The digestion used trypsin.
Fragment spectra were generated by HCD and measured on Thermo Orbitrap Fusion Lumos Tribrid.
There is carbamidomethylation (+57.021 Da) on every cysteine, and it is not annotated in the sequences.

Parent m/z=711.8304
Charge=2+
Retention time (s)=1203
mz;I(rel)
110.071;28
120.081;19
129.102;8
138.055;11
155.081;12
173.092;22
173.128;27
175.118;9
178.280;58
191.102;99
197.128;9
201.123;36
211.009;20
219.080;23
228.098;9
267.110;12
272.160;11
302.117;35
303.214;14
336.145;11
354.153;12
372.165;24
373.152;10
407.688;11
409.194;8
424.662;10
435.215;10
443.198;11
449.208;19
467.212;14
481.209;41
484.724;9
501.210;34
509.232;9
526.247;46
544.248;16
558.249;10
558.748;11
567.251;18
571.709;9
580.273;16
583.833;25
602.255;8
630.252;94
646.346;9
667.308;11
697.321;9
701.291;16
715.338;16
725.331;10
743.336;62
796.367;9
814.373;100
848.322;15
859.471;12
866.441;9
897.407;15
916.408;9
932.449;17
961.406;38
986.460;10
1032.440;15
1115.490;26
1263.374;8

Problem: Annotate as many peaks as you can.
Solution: 191.102 y2 | 372.165 b3 | 501.210 b4 | 630.252 b5 | 743.336 b6 | 814.373 b7 | 407.688 b7^2+ | 961.406 b8 | 481.209 b8^2+ | 1032.440 b9 | 567.251 b10^2+ | 667.308 b12^2+ | 173.092 y2-18 | 272.160 y3-18 | 354.153 b3-18 | 725.331 b6-18 | 796.367 b7-18 | 897.407 b8-64 | 1115.490 b10-18 | 558.249 b10-18^2+ | 602.255 a5 | 715.338 a6 | 173.128 internal TV-28 | 201.123 internal TV | 219.080 internal AM(ox) | 267.110 internal HE | 509.232 internal HEEI | 110.071 immonium H | 120.081 immonium F | 558.748 b10-18^2+ iso1

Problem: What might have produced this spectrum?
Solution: FSHEEIAM(ox)ATVTA - 99%